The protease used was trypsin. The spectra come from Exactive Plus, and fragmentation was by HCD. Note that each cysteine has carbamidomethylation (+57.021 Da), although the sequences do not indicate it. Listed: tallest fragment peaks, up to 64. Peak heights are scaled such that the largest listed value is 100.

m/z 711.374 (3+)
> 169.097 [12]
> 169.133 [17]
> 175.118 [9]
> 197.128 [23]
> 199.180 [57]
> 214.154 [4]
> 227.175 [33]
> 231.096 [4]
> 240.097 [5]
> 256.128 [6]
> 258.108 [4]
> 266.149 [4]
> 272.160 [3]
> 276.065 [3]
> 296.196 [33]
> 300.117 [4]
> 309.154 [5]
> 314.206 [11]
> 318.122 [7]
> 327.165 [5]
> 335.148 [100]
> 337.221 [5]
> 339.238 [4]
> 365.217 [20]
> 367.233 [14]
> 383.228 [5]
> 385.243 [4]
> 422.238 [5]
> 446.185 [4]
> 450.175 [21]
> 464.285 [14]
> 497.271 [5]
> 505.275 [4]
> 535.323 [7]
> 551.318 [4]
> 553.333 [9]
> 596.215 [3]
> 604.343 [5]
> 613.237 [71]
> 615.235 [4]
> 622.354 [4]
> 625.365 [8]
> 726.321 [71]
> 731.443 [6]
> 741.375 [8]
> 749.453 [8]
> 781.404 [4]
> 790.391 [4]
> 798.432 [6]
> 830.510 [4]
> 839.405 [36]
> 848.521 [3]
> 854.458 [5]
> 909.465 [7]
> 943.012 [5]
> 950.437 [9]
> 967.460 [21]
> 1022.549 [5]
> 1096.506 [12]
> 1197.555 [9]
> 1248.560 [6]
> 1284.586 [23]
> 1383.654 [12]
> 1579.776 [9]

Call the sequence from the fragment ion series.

Precursor m/z 711.374, charge 3+, neutral mass 2131.100 Da.

y ions, from the C-terminus, starting at water plus a proton (19.018):
y1 175.118: +156.100 = R
y2 335.148: +160.030 = C(+57.02)
y3 450.175: +115.027 = D
y4 613.237: +163.062 = Y
y5 726.321: +113.084 = L/I
y6 839.405: +113.084 = L/I
y7 967.460: +128.055 = Q
y8 1096.506: +129.046 = E
y9 1197.555: +101.049 = T
y10 1284.586: +87.031 = S
y11 1383.654: +99.068 = V
y13 1579.776: +196.122 = perhaps P + V (order unknown)
Subtract the last y ion from the whole peptide (MH+): 552.33 = a gap (residues unknown)

With a proton (1.007) as the starting point, the b ladder from the N-terminus reads:
b2 227.175: +226.168 = perhaps L/I + L/I
b3 314.206: +87.031 = S
b4 385.243: +71.037 = A
b6 553.333: +168.090 = perhaps A + P (order unknown)
b8 749.453: +196.120 = perhaps P + V (order unknown)
b9 848.521: +99.068 = V

These singly charged ions give only part of the sequence: [gap 226.168]SA[gap 168.090][gap 196.120]VSTEQLLYDCR. Mass does not tell L from I, so L stands for either.

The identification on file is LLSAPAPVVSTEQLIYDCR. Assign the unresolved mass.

LL weighs 226.168, for the gap of 226.168.
PA weighs 168.090, for the gap of 168.090.
PV weighs 196.121, for the gap of 196.120.
Calculated mass 2131.098 Da; observed 2131.100 Da.

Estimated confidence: very high, 99%
Fragment annotation:
y1: 175.118
y2: 335.148
y3: 450.175
y4: 613.237
y5: 726.321
y6: 839.405
y7: 967.460
y8: 1096.506
y9: 1197.555
y10: 1284.586
y11: 1383.654
y13: 1579.776
y13²⁺: 790.391
b2: 227.175
b3: 314.206
b4: 385.243
b6: 553.333
b8: 749.453
b9: 848.521
y2-NH3: 318.122
y4-NH3: 596.215
y7-NH3: 950.437
b3-H2O: 296.196
b4-H2O: 367.233
b5-H2O: 464.285
b6-H2O: 535.323
b8-H2O: 731.443
b9-H2O: 830.510
a2: 199.180
internal AP: 169.097
internal PV-CO: 169.133
internal PV: 197.128
internal TE: 231.096
internal EQ-H2O: 240.097
internal SAP: 256.128
internal EQ: 258.108
internal PAP: 266.149
internal LSA: 272.160
internal DC: 276.065
internal SAPA: 327.165
internal PAPV: 365.217
internal PVVS: 383.228
internal STEQ: 446.185
internal PAPVVS: 551.318